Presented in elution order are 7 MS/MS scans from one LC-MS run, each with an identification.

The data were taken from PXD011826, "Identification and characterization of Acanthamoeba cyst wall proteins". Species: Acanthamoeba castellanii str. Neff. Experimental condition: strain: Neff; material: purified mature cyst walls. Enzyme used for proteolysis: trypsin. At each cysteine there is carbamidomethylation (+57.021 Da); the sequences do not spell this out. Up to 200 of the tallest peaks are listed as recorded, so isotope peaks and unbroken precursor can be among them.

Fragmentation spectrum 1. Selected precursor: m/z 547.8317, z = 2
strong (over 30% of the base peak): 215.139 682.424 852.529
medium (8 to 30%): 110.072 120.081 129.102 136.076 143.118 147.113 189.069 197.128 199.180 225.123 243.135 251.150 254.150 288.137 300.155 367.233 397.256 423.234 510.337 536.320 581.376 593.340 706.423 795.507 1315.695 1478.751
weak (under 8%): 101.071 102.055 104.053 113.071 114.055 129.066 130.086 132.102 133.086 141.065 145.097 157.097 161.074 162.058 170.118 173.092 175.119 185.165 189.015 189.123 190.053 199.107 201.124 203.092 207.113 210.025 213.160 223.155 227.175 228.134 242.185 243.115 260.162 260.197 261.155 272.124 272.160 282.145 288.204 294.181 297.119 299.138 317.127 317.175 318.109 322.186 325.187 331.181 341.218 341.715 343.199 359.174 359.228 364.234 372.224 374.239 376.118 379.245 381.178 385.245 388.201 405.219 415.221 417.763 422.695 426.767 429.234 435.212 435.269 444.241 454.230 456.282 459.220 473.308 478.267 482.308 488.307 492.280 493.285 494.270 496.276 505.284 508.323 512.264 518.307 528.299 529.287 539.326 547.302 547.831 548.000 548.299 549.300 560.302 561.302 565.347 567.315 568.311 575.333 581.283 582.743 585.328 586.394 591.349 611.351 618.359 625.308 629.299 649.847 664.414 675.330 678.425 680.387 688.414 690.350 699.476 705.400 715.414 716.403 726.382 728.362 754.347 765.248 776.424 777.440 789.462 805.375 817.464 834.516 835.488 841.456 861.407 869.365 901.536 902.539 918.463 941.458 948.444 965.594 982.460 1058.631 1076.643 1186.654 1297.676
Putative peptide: ELGITAIHIK
Match confidence: 99%
Modifications: none
Protein's organism: Acanthamoeba castellanii
What each peak is:
102.055 → a1
110.072 → imm. H
129.102 → y1-H2O
130.086 → y1-NH3
145.097 → int(TA-CO)
147.113 → y1
173.092 → int(TA)
215.139 → a2
223.155 → int(IH-CO)
225.123 → b2-H2O
242.185 → y2-H2O
243.135 → b2
251.150 → int(IH)
260.197 → y2
272.160 → a3
282.145 → b3-H2O
300.155 → b3
322.186 → int(AIH)
343.199 → int(GITA)
364.234 → int(IHI)
379.245 → y3-H2O
385.245 → int(LGIT)
397.256 → y3
417.763 → y8-H2O²⁺
423.234 → int(TAIH)
426.767 → y8²⁺
435.269 → int(AIHI)
496.276 → b5-H2O
510.337 → y4
547.831 → precursor²⁺
567.315 → b6-H2O
581.376 → y5
585.328 → b6
664.414 → y6-H2O
682.424 → y6
795.507 → y7
834.516 → y8-H2O
852.529 → y8

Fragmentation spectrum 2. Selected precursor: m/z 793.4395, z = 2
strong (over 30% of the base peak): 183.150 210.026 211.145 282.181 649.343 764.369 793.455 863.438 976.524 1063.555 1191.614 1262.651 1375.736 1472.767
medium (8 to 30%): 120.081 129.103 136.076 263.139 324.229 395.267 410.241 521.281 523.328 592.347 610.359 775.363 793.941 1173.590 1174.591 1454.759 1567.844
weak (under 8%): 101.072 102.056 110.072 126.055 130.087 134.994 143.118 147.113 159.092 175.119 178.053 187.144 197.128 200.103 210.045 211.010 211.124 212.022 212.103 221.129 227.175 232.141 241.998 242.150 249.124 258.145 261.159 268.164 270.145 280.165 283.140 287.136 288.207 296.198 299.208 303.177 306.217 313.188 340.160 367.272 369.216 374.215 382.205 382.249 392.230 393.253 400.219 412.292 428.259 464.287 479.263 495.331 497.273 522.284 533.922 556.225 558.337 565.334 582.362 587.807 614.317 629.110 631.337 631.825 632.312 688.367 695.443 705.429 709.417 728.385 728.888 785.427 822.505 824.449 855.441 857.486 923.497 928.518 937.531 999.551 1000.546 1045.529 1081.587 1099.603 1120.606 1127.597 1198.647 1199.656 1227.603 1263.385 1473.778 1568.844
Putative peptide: IPLAQSLVDQFAAGR
Match confidence: 99%
Modifications: none
Protein's organism: Acanthamoeba castellanii
What each peak is:
101.072 → imm. Q
120.081 → imm. F
175.119 → y1
183.150 → a2
200.103 → int(AQ)
211.145 → b2
232.141 → y2
282.181 → int(PLA)
287.136 → int(AQS)
303.177 → y3
306.217 → b3-H2O
313.188 → int(LAQ)
324.229 → b3
367.272 → a4
374.215 → y4
395.267 → b4
400.219 → int(LAQS)
410.241 → int(PLAQ)
495.331 → a5
497.273 → int(PLAQS)
521.281 → y5
522.284 → y5 13C
523.328 → b5
582.362 → a6
592.347 → b6-H2O
610.359 → b6
631.825 → y12²⁺
632.312 → y6-NH3
649.343 → y6
688.367 → y13²⁺
705.429 → b7-H2O
728.385 → y14-NH3²⁺
728.888 → y14-NH3²⁺ 13C
764.369 → y7
822.505 → b8
863.438 → y8
937.531 → b9
976.524 → y9
1063.555 → y10
1174.591 → y11-NH3
1191.614 → y11
1262.651 → y12
1375.736 → y13

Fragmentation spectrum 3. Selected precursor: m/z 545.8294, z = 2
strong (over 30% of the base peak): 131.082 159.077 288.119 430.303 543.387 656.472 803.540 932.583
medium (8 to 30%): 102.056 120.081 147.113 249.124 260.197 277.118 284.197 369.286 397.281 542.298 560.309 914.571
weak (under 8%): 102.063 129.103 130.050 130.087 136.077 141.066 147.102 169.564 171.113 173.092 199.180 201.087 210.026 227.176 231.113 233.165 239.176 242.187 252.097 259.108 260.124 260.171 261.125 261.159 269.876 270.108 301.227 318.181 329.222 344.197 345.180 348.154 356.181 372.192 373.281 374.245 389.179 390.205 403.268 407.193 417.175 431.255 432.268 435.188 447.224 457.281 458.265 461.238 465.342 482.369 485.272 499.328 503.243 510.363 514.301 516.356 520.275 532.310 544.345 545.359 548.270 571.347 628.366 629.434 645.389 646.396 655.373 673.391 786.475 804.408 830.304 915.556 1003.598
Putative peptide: SAEFILGLLK
Match confidence: 99%
Modifications: none
Protein's organism: Acanthamoeba castellanii
What each peak is:
102.056 → imm. E
120.081 → imm. F
129.103 → y1-H2O
130.087 → y1-NH3
131.082 → a2
141.066 → b2-H2O
147.113 → y1
159.077 → b2
171.113 → int(LG)
173.092 → int(AE-CO)
199.180 → int(IL-CO)
201.087 → int(AE)
227.176 → int(IL)
233.165 → int(FI-CO)
242.187 → y2-H2O
249.124 → int(EF-CO)
259.108 → int(EF-H2O)
260.124 → a3
260.197 → y2
261.125 → a3 13C
261.159 → int(FI)
270.108 → b3-H2O
277.118 → int(EF)
284.197 → int(ILG)
288.119 → b3
348.154 → int(AEF)
372.192 → int(EFI-H2O)
373.281 → y3
374.245 → int(FIL)
390.205 → int(EFI)
397.281 → int(ILGL)
407.193 → a4
417.175 → b4-H2O
430.303 → y4
435.188 → b4
461.238 → int(AEFI)
520.275 → a5
543.387 → y5
548.270 → b5
656.472 → y6
803.540 → y7
914.571 → y8-H2O
915.556 → y8-NH3
932.583 → y8

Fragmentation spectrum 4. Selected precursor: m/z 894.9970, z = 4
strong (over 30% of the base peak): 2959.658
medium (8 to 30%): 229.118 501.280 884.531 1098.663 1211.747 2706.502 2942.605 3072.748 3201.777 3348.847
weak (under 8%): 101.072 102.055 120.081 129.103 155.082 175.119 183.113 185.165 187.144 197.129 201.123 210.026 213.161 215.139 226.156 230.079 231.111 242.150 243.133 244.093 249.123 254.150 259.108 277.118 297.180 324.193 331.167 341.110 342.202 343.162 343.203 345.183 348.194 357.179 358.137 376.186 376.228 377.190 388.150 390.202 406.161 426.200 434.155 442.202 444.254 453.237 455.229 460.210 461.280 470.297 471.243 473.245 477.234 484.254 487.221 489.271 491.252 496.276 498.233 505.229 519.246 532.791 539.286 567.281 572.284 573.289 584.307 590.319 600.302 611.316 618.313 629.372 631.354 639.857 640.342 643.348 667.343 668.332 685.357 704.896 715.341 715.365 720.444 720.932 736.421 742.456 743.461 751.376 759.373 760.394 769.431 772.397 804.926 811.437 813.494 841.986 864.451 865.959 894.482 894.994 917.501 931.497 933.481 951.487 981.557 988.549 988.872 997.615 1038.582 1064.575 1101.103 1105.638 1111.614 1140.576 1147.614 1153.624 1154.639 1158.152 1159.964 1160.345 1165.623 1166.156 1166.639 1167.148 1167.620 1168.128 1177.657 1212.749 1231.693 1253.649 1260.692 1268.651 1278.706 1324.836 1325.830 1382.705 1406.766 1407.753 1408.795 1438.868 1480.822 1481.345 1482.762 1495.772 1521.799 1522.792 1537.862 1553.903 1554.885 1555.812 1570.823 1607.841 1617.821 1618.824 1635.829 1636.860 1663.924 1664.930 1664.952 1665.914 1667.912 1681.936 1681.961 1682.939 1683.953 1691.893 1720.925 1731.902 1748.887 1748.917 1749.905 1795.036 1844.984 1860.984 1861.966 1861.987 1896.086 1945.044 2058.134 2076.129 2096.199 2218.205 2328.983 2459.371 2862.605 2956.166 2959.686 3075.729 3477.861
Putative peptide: VEFELPGVPREDISLTIQDNILTLAALKPQTR
Match confidence: 99%
Modifications: none
Protein's organism: Acanthamoeba castellanii
What each peak is:
101.072 → imm. Q
102.055 → imm. E
120.081 → imm. F
155.082 → int(PG)
175.119 → y1
187.144 → int(LT-CO)
197.129 → int(VP)
201.123 → a2
215.139 → int(LT)
226.156 → int(KP)
229.118 → b2
230.079 → int(DN)
242.150 → int(IQ)
243.133 → int(EL)
244.093 → int(QD)
249.123 → int(EF-CO)
254.150 → int(PGV)
259.108 → int(EF-H2O)
277.118 → int(EF)
343.162 → int(DNI)
348.194 → a3
357.179 → int(IQD)
358.137 → int(QDN)
376.186 → b3
377.190 → b3 13C
388.150 → int(EFE-H2O)
390.202 → int(FEL)
406.161 → int(EFE)
477.234 → a4
484.254 → y4-NH3
487.221 → b4-H2O
498.233 → int(PRED)
501.280 → y4
505.229 → b4
519.246 → int(EFEL)
590.319 → a5
600.302 → b5-H2O
611.316 → int(PREDI)
618.313 → b5
629.372 → y5
715.365 → b6
742.456 → y6
743.461 → y6 13C
813.494 → y7
884.531 → y8
894.994 → precursor⁴⁺
997.615 → y9
1098.663 → y10
1159.964 → y31³⁺
1211.747 → y11
1212.749 → y11 13C
1253.649 → b11
1324.836 → y12
1325.830 → y12 13C
1438.868 → y13
1553.903 → y14
1664.930 → y15-NH3
1681.961 → y15
1795.036 → y16
1896.086 → y17
2096.199 → y19
2706.502 → y24
2862.605 → y26
2942.605 → y27-NH3
2959.658 → y27
3072.748 → y28
3201.777 → y29
3348.847 → y30

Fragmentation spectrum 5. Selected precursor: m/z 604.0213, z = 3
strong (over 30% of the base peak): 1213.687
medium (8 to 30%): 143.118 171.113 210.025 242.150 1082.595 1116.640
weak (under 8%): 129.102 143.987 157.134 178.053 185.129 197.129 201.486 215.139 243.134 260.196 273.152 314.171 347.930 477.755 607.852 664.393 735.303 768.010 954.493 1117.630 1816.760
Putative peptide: GLALEIPPLDRFLDKL
Match confidence: 90%
Modifications: none
Protein's organism: Acanthamoeba castellanii
What each peak is:
143.118 → a2
157.134 → int(LA-CO)
171.113 → b2
185.129 → int(LA)
215.139 → int(LE-CO)
242.150 → b3
243.134 → int(LE)
260.196 → y2
314.171 → int(ALE)
1116.640 → y9
1213.687 → y10

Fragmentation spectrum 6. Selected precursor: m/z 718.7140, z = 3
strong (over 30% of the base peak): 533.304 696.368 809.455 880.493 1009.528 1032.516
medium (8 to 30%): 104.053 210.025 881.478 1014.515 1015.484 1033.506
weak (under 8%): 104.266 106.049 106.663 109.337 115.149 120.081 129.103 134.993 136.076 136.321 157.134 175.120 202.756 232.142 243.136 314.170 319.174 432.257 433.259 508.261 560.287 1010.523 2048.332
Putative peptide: QTDKPFLMAIEALYTISGR
Match confidence: 99%
Modifications: none
Protein's organism: Acanthamoeba castellanii
What each peak is:
104.053 → imm. M
120.081 → imm. F
136.076 → imm. Y
175.120 → y1
232.142 → y2
243.136 → int(IE)
314.170 → int(AIE)
319.174 → y3
432.257 → y4
433.259 → y4 13C
533.304 → y5
696.368 → y6
809.455 → y7
880.493 → y8
1009.528 → y9
1010.523 → y9 13C
1014.515 → b9-H2O
1015.484 → b9-NH3
1032.516 → b9

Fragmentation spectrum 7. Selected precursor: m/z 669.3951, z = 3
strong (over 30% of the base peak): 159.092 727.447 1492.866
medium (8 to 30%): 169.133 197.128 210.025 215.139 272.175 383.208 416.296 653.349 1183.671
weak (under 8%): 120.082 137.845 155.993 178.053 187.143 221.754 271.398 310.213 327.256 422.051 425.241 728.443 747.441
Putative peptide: LTWLPVIDDLIPVDLRK
Match confidence: 90%
Modifications: none
Protein's organism: Acanthamoeba castellanii
What each peak is:
159.092 → imm. W
187.143 → a2
197.128 → b2-H2O
215.139 → b2
310.213 → int(LPV)
383.208 → b3-H2O
416.296 → y3
425.241 → int(PVID)
653.349 → int(PVIDDL)
727.447 → y6
1183.671 → y10
1492.866 → y13